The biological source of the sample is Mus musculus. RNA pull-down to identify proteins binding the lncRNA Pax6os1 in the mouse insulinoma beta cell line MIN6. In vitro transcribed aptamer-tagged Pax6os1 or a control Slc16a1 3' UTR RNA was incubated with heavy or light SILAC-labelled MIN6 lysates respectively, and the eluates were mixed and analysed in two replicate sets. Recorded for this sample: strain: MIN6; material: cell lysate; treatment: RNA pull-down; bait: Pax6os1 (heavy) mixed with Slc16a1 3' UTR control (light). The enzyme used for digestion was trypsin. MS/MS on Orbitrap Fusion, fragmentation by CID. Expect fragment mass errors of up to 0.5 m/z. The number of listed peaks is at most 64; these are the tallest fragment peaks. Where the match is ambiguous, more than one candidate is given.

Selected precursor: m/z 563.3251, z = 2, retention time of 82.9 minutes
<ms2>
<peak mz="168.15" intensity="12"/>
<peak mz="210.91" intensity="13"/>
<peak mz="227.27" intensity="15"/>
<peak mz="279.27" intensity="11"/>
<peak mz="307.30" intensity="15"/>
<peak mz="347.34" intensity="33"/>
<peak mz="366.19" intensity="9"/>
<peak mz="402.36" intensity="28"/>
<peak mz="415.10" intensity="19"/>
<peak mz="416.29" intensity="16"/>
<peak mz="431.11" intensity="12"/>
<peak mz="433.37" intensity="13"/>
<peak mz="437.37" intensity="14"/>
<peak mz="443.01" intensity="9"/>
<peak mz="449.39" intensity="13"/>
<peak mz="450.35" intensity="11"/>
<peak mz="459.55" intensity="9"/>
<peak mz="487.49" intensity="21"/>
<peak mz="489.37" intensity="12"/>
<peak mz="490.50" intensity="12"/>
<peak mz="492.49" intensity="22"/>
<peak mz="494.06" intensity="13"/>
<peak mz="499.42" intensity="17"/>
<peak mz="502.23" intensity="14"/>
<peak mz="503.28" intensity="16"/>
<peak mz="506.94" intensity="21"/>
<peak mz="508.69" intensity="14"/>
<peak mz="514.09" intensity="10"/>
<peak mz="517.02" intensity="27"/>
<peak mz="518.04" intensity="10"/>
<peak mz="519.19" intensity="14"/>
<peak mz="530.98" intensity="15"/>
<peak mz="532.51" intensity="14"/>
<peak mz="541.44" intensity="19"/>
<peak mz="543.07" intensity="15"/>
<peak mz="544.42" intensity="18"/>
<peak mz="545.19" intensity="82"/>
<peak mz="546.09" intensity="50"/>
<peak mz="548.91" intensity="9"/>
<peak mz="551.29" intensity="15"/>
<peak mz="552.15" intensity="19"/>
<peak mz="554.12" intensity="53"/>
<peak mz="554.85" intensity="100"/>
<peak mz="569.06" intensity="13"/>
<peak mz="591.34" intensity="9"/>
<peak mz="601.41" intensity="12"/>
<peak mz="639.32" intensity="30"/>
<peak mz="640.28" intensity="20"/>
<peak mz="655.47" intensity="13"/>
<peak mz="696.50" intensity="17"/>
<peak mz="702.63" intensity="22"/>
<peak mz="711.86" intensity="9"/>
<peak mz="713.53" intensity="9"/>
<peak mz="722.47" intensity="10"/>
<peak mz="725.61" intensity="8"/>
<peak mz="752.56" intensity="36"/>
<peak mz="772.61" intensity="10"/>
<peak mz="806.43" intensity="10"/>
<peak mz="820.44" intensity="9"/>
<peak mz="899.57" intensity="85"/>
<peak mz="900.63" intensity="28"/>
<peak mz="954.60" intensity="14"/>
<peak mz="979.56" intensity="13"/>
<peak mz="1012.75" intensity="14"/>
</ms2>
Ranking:
1. ILM(ox)LGLDAAGK(+8) (near certain, 99%)
Theoretical neutral mass: 1124.6355 Da | Error: +0.1 ppm | Matched intensity: 26% | Cleavages seen: 6 of 10 | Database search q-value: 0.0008 | Organism: Mus musculus | Neutral mass: 1124.636 Da | Order not shown by the fragments: L6-D7, A8-K11
Assignments: 639.32 y7, 752.56 y8, 899.57 y9, 1012.75 y10, 506.94 y10++, 227.27 b2, 487.49 b4, 544.42 b5, 772.61 b7, 554.12 parent-H2O++, 900.63 y9 iso1